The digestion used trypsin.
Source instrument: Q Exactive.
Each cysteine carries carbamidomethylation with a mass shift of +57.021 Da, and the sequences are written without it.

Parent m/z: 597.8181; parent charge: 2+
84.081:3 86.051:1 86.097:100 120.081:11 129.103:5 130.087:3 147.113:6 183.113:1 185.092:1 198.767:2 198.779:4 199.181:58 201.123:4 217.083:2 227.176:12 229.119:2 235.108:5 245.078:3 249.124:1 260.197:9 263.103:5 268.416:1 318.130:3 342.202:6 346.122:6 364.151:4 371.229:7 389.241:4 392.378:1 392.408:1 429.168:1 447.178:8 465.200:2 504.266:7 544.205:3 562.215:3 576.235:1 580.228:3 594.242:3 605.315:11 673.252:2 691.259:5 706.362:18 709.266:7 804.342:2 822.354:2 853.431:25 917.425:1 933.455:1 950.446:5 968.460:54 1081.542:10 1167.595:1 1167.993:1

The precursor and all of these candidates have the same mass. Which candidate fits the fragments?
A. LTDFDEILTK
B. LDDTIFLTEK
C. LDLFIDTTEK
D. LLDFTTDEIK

The peptide is LLDFTTDEIK (D).

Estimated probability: 99%
What each peak is: y1 at 147.113; y2 at 260.197; y3 at 389.241; y4 at 504.266; y5 at 605.315; y6 at 706.362; y7 at 853.431; y8 at 968.460; y9 at 1081.542; b2 at 227.176; b3 at 342.202; y1-H2O at 129.103; y1-NH3 at 130.087; y3-H2O at 371.229; y8-H2O at 950.446; b8-H2O at 917.425; a2 at 199.181; int LD-CO at 201.123; int TD at 217.083; int LD at 229.119; int DF-CO at 235.108; int DE at 245.078; int FT at 249.124; int DF at 263.103; int TTD at 318.130; int TDE at 346.122; int DFT at 364.151; int DFTT at 465.200; imm K-NH3 at 84.081; imm L/I at 86.097; imm F at 120.081